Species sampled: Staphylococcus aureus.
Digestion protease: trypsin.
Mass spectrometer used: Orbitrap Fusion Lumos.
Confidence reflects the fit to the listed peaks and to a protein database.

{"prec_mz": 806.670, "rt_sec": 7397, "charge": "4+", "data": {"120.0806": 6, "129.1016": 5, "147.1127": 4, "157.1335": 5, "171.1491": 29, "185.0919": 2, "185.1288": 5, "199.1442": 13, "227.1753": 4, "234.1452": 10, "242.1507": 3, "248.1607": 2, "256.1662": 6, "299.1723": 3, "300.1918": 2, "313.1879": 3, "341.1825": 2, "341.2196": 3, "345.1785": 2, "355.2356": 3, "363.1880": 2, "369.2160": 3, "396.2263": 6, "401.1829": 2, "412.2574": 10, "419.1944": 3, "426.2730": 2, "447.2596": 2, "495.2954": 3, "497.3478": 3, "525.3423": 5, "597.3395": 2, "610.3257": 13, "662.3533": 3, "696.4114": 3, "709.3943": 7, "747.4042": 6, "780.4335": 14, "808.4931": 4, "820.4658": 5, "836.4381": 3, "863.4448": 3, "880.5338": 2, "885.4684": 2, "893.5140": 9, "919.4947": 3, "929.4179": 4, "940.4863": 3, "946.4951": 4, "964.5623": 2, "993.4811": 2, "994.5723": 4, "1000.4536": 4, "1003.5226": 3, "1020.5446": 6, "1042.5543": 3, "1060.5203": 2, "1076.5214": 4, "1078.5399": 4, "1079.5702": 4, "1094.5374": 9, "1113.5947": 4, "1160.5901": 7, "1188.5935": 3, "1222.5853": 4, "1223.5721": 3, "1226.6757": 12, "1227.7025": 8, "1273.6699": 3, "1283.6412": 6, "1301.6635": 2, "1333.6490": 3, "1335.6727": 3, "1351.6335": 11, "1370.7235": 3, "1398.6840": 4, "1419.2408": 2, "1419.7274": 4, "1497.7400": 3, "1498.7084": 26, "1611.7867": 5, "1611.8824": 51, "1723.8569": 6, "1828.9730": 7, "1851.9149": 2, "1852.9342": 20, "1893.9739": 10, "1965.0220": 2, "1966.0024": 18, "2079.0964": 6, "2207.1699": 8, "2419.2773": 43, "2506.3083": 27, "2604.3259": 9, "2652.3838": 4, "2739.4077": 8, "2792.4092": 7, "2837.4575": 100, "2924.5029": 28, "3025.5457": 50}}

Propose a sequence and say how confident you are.
VVTSPSFSPDKILGAILFEQTMDREVESK, 99%

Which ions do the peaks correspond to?
120.0806 = immonium F | 147.1127 = y1 | 157.1335 = int. AI-CO | 171.1491 = a2 | 185.0919 = int. SP | 185.1288 = int. AI | 199.1442 = b2 | 227.1753 = int. IL | 234.1452 = y2 | 242.1507 = int. LGA | 300.1918 = b3 | 341.1825 = int. PDK | 345.1785 = y3-H2O | 355.2356 = int. ILGA | 363.1880 = y3 | 369.2160 = b4-H2O | 401.1829 = int. DRE | 419.1944 = int. SPSF | 747.4042 = y6 | 946.4951 = y25^3 | 993.4811 = y8 | 1076.5214 = y9-H2O | 1094.5374 = y9 | 1222.5853 = y10 | 1351.6335 = y11 | 1370.7235 = y24^2 | 1419.2408 = y25^2 | 1498.7084 = y12 | 1611.7867 = y13 | 1852.9342 = y16 | 1966.0024 = y17 | 2079.0964 = y18 | 2207.1699 = y19 | 2419.2773 = y21 | 2506.3083 = y22 | 2837.4575 = y25 | 2924.5029 = y26 | 3025.5457 = y27